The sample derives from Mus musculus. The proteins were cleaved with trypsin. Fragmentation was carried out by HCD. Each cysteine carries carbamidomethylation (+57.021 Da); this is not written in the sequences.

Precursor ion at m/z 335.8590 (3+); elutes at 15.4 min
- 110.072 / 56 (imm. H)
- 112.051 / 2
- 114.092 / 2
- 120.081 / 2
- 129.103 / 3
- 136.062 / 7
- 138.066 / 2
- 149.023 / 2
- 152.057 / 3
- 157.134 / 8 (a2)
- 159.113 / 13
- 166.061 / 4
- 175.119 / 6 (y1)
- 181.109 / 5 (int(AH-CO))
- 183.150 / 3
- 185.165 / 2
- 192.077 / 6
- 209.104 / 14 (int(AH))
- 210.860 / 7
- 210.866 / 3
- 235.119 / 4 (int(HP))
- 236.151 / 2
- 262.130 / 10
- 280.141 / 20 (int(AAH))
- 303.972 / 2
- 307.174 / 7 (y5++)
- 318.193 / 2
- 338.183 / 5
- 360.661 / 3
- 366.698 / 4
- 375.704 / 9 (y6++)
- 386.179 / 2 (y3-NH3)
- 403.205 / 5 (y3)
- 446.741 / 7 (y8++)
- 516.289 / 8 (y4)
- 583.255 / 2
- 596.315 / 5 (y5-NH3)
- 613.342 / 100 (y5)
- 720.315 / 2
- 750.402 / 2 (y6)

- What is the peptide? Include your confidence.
  LAAHPLNNR (prob. 99%)

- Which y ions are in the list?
  y1, y3, y4, y5, y6 and y8.

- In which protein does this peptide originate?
  DmX-like protein 2 (Dmxl2, Q8BPN8), residues 2366 to 2374.

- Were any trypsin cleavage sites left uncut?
  None.